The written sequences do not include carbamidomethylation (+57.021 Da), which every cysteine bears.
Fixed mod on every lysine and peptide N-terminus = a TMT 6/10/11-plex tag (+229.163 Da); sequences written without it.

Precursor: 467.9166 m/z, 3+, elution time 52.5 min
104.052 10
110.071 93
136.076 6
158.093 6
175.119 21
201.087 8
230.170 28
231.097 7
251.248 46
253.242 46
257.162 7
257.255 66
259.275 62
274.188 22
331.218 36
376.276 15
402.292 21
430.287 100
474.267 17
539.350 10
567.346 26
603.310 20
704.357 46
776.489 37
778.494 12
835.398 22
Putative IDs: {"TVHMTEAEVR": "very high"}
Modified residues: only the fixed ones
Formula: C56[13C]4H101N16[15N]O19S
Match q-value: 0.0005
Organism: Mytilus galloprovincialis
Neutral mass: 1400.728 Da
Order not shown by the fragments: A7-E8
Fragment ions: imm. M at 104.05, imm. H at 110.07, y1-NH3 at 158.09, y1 at 175.12, int. EA at 201.09, cleaved tag at 230.17, int. TE at 231.10, y2-NH3 at 257.16, y2 at 274.19, b1 at 331.22, a2 at 402.29, b2 at 430.29, y4 at 474.27, a3 at 539.35, b3 at 567.35, y5 at 603.31, y6 at 704.36, y7 at 835.40

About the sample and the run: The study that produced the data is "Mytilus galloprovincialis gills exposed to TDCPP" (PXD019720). The sample was obtained from Mytilus galloprovincialis. Conditions of this sample: run type: fraction series; material: gills; mixed conditions: control, solvent control (acetone) and TDCPP 10 µg/L at 7 and 28 days; extract: high pH reversed-phase peptide fraction; fraction: fraction 5. Proteolytic enzyme: trypsin. Data were collected on LTQ Orbitrap Elite.